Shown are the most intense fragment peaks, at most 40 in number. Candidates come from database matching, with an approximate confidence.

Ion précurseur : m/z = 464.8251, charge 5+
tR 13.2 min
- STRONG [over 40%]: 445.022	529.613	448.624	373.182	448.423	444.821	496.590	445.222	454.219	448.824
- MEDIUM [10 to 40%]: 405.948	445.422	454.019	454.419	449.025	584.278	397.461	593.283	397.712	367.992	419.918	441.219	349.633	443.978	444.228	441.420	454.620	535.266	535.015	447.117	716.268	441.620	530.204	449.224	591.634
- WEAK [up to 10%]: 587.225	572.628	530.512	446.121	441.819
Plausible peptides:
#1 EVGEDGEDLLVKDDCVNTVTGI: 0.60
Neutral mass: 2319.089 Da
Peaks accounted for: b(5) (530.204) | b(6) (587.225) | b(7) (716.268)

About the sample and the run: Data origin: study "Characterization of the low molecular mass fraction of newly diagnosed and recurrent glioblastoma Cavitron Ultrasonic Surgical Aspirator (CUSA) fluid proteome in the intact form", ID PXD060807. Sample from Homo sapiens. Pilot peptidomic study of the low molecular mass (<10 kDa) fraction of ultrasonic surgical aspirator (CUSA) fluid from newly diagnosed and recurrent glioblastoma. Fluid was pooled by tumor state and collection zone: tumor core, the 5-ALA fluorescent periphery and the non-fluorescent periphery. Each of the six pools was analysed intact by LC-MS in technical triplicate. There was no protease digestion in this experiment. What were the spectra measured on? LTQ Orbitrap Elite.